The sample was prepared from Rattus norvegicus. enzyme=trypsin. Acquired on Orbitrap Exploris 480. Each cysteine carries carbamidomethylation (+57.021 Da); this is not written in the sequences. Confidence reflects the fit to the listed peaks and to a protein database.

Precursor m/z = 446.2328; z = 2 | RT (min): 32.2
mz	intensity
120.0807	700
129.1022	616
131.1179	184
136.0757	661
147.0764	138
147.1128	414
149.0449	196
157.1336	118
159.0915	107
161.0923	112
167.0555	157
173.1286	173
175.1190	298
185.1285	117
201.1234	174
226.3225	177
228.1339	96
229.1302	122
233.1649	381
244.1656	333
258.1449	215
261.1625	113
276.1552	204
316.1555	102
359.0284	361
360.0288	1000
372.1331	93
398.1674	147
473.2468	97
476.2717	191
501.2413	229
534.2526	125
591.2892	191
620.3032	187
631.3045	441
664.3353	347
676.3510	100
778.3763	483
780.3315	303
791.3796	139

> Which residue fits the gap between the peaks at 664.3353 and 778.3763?
A gap of 114.0410 fits asparagine (N), residue mass 114.0429.

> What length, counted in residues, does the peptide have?
8 residues.

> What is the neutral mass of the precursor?
890.451 Da. Working: subtract the proton mass 1.00728 from the m/z, then multiply by 2.

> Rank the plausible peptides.
INGMSIEK, probability 0.99

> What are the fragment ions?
{"y(1)": 147.1128, "y(2)": 276.1552, "y(4)": 476.2717, "y(6)": 664.3353, "y(7)": 778.3763, "b(2)": 228.1339, "y(1)-H2O": 129.1022, "y(2)-H2O": 258.1449}

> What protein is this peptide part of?
Neural cell adhesion molecule L1 (L1cam, Q05695), residues 367 to 374 (other genes whose proteins hold it: 1).